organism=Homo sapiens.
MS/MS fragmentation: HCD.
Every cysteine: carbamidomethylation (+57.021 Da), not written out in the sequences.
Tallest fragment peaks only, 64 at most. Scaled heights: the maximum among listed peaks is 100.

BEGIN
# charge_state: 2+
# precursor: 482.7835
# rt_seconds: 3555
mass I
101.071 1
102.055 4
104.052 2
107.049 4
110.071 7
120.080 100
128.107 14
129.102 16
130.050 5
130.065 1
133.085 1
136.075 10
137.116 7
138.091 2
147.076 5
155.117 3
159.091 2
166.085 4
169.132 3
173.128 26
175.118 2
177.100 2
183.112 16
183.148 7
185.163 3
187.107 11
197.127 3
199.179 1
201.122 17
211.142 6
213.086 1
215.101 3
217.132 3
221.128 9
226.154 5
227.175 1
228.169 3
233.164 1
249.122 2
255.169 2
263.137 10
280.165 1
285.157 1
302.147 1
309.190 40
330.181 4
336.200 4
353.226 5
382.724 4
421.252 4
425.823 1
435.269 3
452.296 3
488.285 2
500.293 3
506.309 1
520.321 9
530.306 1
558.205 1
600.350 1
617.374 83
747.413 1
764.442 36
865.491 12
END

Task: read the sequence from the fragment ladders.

Precursor m/z 482.7835 at 2+ works out to 963.552 Da neutral mass.

From a start of water plus a proton (19.018), the y ions read from the C-terminal end:
y1 166.085: +147.067 = F
y3 421.252: +255.167 = a gap consistent with R + V
y4 520.321: +99.069 = V
y5 617.374: +97.053 = P
y6 764.442: +147.068 = F
y7 865.491: +101.049 = T
MH+ minus the last y ion: 99.07 = V

Partial sequence: VTFPV(255.167 Da)F.

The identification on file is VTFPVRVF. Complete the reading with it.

255.167: RV, 255.170 by calculation
Whole peptide: calculated 963.554 Da, measured 963.552.

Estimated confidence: 99%
Assignments:
m/z 166.085: y1
m/z 421.252: y3
m/z 520.321: y4
m/z 617.374: y5
m/z 309.190: y5++
m/z 764.442: y6
m/z 382.724: y6++
m/z 865.491: y7
m/z 201.122: b2
m/z 600.350: y5-NH3
m/z 747.413: y6-NH3
m/z 183.112: b2-H2O
m/z 330.181: b3-H2O
m/z 173.128: a2
m/z 169.132: int(PV-CO)
m/z 197.127: int(PV)
m/z 221.128: int(TF-CO)
m/z 249.122: int(TF)
m/z 353.226: int(PVR)
m/z 452.296: int(PVRV)
m/z 500.293: int(FPVR)
m/z 120.080: imm. F